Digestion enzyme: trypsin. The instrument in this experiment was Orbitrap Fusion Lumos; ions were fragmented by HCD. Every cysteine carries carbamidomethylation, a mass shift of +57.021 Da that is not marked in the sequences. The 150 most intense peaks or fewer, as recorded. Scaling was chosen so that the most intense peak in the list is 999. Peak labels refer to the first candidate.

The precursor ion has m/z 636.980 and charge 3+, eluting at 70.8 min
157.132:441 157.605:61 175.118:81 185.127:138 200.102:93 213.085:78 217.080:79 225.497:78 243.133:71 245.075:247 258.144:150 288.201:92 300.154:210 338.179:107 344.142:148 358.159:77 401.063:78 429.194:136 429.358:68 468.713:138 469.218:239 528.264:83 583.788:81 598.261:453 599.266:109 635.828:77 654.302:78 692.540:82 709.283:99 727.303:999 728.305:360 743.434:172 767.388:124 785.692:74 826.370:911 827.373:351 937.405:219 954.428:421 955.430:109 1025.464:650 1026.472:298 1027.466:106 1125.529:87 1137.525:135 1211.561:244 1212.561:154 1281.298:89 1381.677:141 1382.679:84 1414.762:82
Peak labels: y1 +R = 175.118; y2 +Y = 338.179; y3 +M = 469.218; y4 +E = 598.261; y5 +E = 727.303; y6 +V = 826.370; y7 +Q = 954.428; y8 +A = 1025.464; y10 +SV = 1211.561; y12 +GL = 1381.677; b2 +AI = 185.127; b3 +D = 300.154; b4 +E = 429.194; b5 +V = 528.264; y7-NH3 = 937.405; y7-H2O 2+ = 468.713; b8-H2O = 767.388; a2 = 157.132; int AQ = 200.102; int DE-CO = 217.080; int DE = 245.075; int GLS = 258.144; int DEV = 344.142; int IDE = 358.159; y4 isotope = 599.266; y5 isotope = 728.305; y6 isotope = 827.373; y7 isotope = 955.430; y8 isotope = 1026.472; y8 2nd isotope = 1027.466; y10 isotope = 1212.561; y12 isotope = 1382.679
Candidate: AIDEVGLSVAQVEEMYR - secure, 99%
Modifications: none
Chemical formula: C82H133N21O29S
Calculated mass: 1907.9299 Da
Explained intensity: 84%
Backbone bonds with an ion: 13 of 16
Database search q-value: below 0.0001
Measured neutral mass: 1907.918 Da
Order not fixed by the main ion series: A1-I2, G6-L7, S8-V9